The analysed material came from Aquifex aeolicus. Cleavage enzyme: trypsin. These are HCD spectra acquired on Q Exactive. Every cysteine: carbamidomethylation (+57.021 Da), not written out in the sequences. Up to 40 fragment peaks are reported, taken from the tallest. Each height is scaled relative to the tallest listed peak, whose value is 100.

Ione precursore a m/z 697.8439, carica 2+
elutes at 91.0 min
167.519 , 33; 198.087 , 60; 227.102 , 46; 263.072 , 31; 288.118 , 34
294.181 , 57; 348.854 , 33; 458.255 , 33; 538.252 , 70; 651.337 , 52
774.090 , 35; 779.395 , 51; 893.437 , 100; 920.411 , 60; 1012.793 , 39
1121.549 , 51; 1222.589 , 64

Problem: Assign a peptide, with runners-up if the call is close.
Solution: ATTDLNQIN[Deamidated]EFK
Confidence in the match: 95%
Alternatives: -

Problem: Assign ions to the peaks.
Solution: {"294.181": "y2", "538.252": "y4", "651.337": "y5", "779.395": "y6", "893.437": "y7", "1121.549": "y9", "1222.589": "y10"}

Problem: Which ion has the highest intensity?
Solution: The signal at m/z 893.437 corresponds to y7, namely the last 7 residues (NQINEFK), charge 1+.